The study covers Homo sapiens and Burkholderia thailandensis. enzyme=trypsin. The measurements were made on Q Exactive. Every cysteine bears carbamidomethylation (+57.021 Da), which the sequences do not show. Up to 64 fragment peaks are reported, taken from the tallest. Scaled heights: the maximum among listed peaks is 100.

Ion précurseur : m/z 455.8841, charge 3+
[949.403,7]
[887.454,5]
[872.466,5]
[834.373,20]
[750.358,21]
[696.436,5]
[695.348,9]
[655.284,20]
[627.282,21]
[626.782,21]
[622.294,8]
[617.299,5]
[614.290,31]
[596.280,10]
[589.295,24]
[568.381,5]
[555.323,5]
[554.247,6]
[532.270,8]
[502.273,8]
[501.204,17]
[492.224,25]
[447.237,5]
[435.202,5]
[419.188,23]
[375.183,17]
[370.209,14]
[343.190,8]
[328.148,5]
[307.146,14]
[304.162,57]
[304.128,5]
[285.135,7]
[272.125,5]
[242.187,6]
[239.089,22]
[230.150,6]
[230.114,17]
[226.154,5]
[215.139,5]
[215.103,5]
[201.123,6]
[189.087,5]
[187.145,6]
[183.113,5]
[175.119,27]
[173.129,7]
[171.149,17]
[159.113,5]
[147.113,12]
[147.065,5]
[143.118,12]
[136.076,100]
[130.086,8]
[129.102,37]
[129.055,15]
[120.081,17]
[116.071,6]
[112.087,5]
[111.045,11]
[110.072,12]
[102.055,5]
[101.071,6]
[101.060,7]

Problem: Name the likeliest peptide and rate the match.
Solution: INRDDYGLDER (0.99)

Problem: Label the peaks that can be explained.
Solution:
mz,ion
136.076,imm Y
304.162,y2
614.290,b5
175.119,y1
589.295,y5
419.188,y3
627.282,y10(2+) M+1
626.782,y10(2+)
834.373,b7
501.204,NRDD internal
596.280,b5-H2O
532.270,y4
102.055,imm E
112.087,imm R-NH3